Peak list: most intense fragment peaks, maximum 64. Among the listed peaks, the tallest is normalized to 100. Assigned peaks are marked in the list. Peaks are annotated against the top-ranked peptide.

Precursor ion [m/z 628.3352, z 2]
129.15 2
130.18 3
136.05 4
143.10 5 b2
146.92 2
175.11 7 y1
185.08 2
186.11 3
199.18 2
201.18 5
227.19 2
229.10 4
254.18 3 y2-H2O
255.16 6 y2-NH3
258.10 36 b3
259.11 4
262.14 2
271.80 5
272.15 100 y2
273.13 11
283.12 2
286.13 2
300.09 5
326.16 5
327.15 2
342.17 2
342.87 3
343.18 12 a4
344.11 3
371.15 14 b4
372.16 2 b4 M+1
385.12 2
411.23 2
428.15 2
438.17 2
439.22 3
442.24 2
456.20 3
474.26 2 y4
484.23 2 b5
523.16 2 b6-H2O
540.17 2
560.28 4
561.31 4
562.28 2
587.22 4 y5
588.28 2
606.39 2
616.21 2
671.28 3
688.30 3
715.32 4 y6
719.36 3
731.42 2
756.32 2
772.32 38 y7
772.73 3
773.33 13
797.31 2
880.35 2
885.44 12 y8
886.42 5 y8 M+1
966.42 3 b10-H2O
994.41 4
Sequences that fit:
  AADLIGQLSDPR (99%)
PTMs: none
Chemical formula: C53H90N16O19
Calculated monoisotopic mass: 1254.6568 Da
Precursor mass error: -0.8 ppm
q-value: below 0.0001
Residues whose order the peaks leave open: S9-D10

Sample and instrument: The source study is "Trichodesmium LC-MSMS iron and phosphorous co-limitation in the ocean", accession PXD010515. Taxonomy: Trichodesmium erythraeum IMS101. The sample: strain: IMS101. The protein sample was treated with trypsin for digestion. Acquisition instrument: Orbitrap Fusion. Fragment tolerance: 0.5 m/z.